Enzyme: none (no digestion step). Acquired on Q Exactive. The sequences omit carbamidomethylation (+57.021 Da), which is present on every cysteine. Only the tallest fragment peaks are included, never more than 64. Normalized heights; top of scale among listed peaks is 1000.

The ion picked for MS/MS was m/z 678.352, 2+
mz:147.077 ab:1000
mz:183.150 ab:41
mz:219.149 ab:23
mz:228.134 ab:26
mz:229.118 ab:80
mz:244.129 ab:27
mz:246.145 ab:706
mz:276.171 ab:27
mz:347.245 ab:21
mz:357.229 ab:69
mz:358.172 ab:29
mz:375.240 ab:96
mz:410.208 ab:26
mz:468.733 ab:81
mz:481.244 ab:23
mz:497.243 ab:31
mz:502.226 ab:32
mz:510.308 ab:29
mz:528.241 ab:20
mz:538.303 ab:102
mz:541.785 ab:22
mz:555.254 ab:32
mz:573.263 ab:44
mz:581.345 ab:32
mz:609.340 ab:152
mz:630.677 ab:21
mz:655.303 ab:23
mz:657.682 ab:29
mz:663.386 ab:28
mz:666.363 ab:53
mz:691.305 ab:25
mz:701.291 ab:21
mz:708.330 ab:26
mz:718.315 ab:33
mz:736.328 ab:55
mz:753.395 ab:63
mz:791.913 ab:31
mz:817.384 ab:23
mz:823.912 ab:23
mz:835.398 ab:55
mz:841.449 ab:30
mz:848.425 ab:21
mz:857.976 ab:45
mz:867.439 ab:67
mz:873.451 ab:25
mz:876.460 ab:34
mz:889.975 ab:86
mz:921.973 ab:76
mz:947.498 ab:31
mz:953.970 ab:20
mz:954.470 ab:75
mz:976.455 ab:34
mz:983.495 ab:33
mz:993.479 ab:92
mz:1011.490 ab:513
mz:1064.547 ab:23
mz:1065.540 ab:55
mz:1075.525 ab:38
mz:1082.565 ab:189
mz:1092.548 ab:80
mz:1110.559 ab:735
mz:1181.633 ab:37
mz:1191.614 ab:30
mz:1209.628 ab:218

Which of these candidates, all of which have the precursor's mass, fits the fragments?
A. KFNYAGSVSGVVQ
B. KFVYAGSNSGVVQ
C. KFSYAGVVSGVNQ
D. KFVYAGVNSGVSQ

Pick B, KFVYAGSNSGVVQ. b and y ions with a match: 8 for A, 13 for B, 4 for C and 7 for D.

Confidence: confident
Marked peaks: 147.077 (y1), 228.134 (y2-H2O), 229.118 (y2-NH3), 244.129 (internal SGV), 246.145 (y2), 276.171 (b2), 347.245 (a3), 357.229 (b3-H2O), 358.172 (internal NSGV), 375.240 (b3), 410.208 (internal FVY), 468.733 (b9-H2O++), 481.244 (internal FVYA), 497.243 (b10-H2O++), 510.308 (a4), 538.303 (b4), 581.345 (a5), 609.340 (b5), 666.363 (b6), 753.395 (b7), 867.439 (b8), 954.470 (b9), 983.495 (a10), 993.479 (b10-H2O), 1011.490 (b10), 1082.565 (a11), 1092.548 (b11-H2O), 1110.559 (b11), 1181.633 (a12), 1191.614 (b12-H2O), 1209.628 (b12)